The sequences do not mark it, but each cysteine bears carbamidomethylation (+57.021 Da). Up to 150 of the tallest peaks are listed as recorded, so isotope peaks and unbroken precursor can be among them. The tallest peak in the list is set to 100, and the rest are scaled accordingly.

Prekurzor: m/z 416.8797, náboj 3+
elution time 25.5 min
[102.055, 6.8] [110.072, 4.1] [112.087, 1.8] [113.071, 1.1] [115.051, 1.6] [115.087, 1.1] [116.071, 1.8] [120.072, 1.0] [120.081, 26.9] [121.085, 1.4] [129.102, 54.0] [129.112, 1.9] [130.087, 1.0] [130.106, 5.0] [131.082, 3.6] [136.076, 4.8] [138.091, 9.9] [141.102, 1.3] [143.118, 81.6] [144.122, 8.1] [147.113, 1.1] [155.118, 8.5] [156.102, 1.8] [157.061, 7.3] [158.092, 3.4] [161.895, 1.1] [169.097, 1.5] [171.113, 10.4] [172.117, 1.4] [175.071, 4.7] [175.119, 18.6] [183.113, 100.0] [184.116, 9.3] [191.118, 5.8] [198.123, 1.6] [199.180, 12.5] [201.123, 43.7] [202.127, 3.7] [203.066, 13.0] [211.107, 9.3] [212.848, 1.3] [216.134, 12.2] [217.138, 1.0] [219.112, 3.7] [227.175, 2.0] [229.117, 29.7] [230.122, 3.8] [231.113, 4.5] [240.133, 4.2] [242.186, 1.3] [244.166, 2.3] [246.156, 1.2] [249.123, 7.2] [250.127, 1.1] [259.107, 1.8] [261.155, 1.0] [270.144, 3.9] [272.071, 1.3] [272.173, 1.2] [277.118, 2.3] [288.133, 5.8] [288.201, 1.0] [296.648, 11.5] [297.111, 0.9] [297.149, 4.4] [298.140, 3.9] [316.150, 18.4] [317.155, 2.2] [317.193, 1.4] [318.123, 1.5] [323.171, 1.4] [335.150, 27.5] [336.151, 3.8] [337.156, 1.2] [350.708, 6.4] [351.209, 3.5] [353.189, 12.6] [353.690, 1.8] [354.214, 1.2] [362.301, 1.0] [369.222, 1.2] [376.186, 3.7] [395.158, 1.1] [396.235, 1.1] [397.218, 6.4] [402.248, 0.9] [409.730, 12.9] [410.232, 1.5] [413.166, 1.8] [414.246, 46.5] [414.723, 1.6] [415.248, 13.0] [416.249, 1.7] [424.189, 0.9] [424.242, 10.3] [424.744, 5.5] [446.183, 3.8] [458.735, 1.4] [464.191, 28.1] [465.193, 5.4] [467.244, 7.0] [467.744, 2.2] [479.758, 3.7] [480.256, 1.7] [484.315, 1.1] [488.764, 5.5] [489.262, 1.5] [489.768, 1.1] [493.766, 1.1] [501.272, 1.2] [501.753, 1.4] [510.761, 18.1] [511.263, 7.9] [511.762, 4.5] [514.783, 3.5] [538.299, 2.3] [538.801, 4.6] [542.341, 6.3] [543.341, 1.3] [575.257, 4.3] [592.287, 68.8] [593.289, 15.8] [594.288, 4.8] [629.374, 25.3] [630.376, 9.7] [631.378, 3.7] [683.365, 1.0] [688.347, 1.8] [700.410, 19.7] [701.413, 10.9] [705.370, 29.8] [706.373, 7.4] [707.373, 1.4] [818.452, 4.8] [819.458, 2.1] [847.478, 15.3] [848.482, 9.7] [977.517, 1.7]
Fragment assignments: 175.119 y1, 335.150 y2, 464.191 y3, 592.287 y4, 296.648 y4²⁺, 705.370 y5, 353.189 y5²⁺, 818.452 y6, 409.730 y6²⁺, 467.244 y7²⁺, 510.761 y8²⁺, 229.117 b2, 316.150 b3, 158.092 y1-NH3, 318.123 y2-NH3, 446.183 y3-H2O, 575.257 y4-NH3, 288.133 y4-NH3²⁺, 688.347 y5-NH3, 458.735 y7-NH3²⁺, 501.753 y8-H2O²⁺, 211.107 b2-H2O, 298.140 b3-H2O, 413.166 b4-H2O, 102.055 a1, 201.123 a2, 484.315 internal LIKE, 112.087 immonium R-NH3, 129.112 immonium R, 202.127 a2 13C, 230.122 b2 13C, 297.149 y4²⁺ 13C, 317.155 b3 13C, 336.151 y2 13C, 337.156 y2 13C2, 353.690 y5²⁺ 13C, 410.232 y6²⁺ 13C, 465.193 y3 13C, 467.744 y7²⁺ 13C, 511.263 y8²⁺ 13C, 511.762 y8²⁺ 13C2, 593.289 y4 13C, 594.288 y4 13C2, 706.373 y5 13C, 707.373 y5 13C2, 819.458 y6 13C
Shortlist:
1. EVSDLIKECR	confident
Calculated monoisotopic mass: 1247.6180 Da | Precursor mass error: -0.6 ppm | Share of listed intensity explained: 40% | Bond coverage: 8 of 9 | Protein match: Nuclear pore complex protein Nup205 (NUP205, Q92621) | Observed mass: 1247.617 Da

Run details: The sample was taken from Homo sapiens. Sample details: material: peripheral blood mononuclear cells; treatment: untreated control; extract: nuclear proteins; method: Q Exactive LC-MS/MS. Protein cleavage by trypsin. Fragmented by HCD.